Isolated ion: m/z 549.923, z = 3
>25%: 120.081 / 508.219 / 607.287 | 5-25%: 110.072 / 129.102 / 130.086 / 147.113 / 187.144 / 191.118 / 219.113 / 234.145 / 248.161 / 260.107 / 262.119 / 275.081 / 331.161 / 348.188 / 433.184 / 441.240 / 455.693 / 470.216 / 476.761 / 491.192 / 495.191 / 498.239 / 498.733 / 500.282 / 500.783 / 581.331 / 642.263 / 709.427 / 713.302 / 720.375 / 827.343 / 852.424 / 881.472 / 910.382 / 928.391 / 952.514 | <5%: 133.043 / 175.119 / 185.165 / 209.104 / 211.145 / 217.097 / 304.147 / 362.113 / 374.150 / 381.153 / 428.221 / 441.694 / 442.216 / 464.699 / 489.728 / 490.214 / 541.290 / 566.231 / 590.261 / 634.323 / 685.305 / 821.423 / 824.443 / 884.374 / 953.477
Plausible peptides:
1. FNAHGDANTIVC(+57.02)NSK | 99%
Formula: C68H106N22O24S | Theoretical neutral mass: 1646.7471 Da | Bond coverage: 11 of 14 | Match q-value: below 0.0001 | Observed mass: 1646.747 Da
Ion assignments: 147.11 is y(1) +K; 234.15 is y(2) +S; 348.19 is y(3) +N; 508.22 is y(4) +C(+57.02); 607.29 is y(5) +V; 304.15 is y(5)(2+); 720.38 is y(6) +I; 821.42 is y(7) +T; 262.12 is b(2) +FN; 470.22 is b(4) +AH; 642.26 is b(6) +GD; 713.30 is b(7) +A; 827.34 is b(8) +N; 928.39 is b(9) +T; 464.70 is b(9)(2+); 129.10 is y(1)-H2O; 130.09 is y(1)-NH3; 331.16 is y(3)-NH3; 491.19 is y(4)-NH3; 590.26 is y(5)-NH3; 910.38 is b(9)-H2O; 455.69 is b(9)-H2O(2+); 685.31 is a(7); 209.10 is internal AH; 260.11 is internal VC(+57.02); 275.08 is internal C(+57.02)N; 362.11 is internal C(+57.02)NS; 374.15 is internal VC(+57.02)N; 381.15 is internal AHGD; 110.07 is immonium H; 120.08 is immonium F; 133.04 is immonium C(cam)

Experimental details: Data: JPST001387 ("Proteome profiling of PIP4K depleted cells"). Origin (species): Homo sapiens. The study asks which proteins act downstream of the PIP4K lipid kinases, which are linked to growth, metabolism and genome integrity. PIP4K2A, PIP4K2B or both were depleted in U2OS osteosarcoma cells and whole proteomes were compared with controls by LC-MS/MS, in four groups of three replicates. Sample conditions: strain: U2OS; material: cells. The proteins had been digested by trypsin. The data come from Q Exactive.